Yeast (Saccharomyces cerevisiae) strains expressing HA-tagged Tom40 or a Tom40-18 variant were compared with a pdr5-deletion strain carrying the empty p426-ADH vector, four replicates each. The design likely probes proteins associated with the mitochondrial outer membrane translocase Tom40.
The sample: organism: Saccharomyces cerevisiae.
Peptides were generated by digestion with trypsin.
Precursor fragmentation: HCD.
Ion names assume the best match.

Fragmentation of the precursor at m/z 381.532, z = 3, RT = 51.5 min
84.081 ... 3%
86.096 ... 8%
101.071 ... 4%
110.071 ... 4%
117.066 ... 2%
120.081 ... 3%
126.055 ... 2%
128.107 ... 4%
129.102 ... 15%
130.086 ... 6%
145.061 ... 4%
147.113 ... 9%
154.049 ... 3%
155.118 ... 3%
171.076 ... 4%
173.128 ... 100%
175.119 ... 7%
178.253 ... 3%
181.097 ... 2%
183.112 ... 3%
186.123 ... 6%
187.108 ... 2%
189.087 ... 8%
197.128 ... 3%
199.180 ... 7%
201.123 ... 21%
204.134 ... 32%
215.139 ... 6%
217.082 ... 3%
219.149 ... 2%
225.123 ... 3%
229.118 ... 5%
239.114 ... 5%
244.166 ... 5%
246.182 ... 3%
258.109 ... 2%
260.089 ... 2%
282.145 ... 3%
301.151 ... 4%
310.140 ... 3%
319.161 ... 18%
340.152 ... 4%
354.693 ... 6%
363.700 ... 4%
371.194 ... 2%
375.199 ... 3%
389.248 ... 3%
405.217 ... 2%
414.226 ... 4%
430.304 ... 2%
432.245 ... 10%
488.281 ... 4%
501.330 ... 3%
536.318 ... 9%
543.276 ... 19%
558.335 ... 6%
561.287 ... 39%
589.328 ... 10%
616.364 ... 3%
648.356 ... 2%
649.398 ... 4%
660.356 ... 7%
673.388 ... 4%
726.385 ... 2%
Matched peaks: 175.119 is y1 | 375.199 is y3 | 488.281 is y4 | 589.328 is y5 | 726.385 is y6 | 363.700 is y6^2+ | 414.226 is y7^2+ | 217.082 is b2 | 354.693 is y6-18^2+ | 405.217 is y7-18^2+ | 189.087 is a2 | 86.096 is imm L/I | 110.071 is imm H
Suggested sequence: SEVTHTLAER
Confidence in the match: highly likely
Elemental formula: C47H79N15O18
Intensity explained: 14%
Neutral mass: 1141.574 Da
Residues the ladder does not order: S1-E2, A8-E9